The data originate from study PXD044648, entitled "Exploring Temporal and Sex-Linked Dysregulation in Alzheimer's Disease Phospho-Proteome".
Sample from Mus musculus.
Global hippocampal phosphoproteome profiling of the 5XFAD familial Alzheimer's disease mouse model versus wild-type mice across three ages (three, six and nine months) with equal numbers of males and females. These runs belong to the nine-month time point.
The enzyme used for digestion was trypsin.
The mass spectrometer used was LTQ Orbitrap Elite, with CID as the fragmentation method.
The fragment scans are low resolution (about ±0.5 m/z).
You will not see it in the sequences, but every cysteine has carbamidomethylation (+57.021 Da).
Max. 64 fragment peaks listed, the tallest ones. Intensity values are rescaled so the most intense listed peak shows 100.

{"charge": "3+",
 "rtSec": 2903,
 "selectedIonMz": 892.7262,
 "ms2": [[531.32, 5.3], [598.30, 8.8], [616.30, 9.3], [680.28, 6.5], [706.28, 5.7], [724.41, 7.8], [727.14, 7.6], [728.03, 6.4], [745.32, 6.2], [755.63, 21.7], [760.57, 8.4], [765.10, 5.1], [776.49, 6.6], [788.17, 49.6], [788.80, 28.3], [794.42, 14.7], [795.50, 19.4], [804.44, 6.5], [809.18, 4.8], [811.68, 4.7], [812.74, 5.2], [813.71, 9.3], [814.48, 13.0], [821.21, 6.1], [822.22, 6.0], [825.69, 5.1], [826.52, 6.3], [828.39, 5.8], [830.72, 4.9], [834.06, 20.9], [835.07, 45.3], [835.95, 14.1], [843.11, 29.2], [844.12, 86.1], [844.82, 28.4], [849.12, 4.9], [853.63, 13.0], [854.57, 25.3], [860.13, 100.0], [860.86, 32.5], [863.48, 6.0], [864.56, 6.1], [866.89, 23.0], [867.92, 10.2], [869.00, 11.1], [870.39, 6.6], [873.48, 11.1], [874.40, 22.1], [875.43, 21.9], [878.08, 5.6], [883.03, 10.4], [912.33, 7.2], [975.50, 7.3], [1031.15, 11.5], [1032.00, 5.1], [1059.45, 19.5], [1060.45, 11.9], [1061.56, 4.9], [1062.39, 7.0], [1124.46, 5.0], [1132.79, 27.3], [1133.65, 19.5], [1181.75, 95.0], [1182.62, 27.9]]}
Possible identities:
1. GEGAPGEEGKPDVQS[Phospho]VGEQEPTEAAK: probable
Modifications: phosphorylation on S15 | Precursor error: -1.2 ppm | Share of listed intensity explained: 40% | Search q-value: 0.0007 | Observed mass: 2675.157 Da | Residues whose order the peaks leave open: G1-A4, P5-E8, G9-K10, P11-D12, V13-V16, G17-E18, P21-K26
Ions assigned:
y6 616.30
y7 +E 745.32
y8 +Q 873.48
y10 +GE 1059.45
y16++ 883.03
y18++ +GK 975.50
y22++ 1181.75
y22+++ 788.17
b10 912.33
b12 +PD 1124.46
b16-H3PO4++ 760.57
b17-H3PO4++ 788.80
b18-H3PO4++ 853.63
b7 or y6-H2O 598.30
b20++ or y19-H2O++ 1031.15
y22-H3PO4++ or y21++ 1132.79
precursor-H3PO4+++ 860.13
y10 13C 1060.45